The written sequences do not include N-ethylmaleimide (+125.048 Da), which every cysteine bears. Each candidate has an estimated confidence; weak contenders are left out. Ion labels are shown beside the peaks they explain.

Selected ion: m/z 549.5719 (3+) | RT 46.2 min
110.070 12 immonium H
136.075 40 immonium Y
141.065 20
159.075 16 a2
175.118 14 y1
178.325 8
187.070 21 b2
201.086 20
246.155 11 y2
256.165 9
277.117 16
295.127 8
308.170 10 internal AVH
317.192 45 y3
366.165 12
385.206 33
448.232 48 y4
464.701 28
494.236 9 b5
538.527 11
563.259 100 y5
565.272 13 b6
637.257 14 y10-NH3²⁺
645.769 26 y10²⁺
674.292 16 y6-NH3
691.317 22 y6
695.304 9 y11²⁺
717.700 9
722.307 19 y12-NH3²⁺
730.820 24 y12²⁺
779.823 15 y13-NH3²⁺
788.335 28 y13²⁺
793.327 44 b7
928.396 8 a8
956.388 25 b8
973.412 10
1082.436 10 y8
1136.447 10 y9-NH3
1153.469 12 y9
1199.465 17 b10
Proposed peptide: ADAVHACYQDMAAR (99%)
Modified residues: only the fixed ones
Chemical formula: C68H103N21O23S2
Calculated monoisotopic mass: 1645.6977 Da
Error: -2.3 ppm
Matched intensity: 78%
Backbone bonds with an ion: 13 of 13
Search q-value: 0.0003
Precursor neutral mass: 1645.694 Da
Residues the ladder does not order: none

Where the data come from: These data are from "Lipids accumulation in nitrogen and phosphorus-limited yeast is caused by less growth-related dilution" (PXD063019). Species listed for the study: Yarrowia lipolytica and Rhodotorula toruloides. Experimental condition: strain: IFO0880; material: cells; method: label-free data-dependent acquisition, Orbitrap Fusion Lumos. Proteolysis was carried out with trypsin. Fragmentation was carried out by HCD.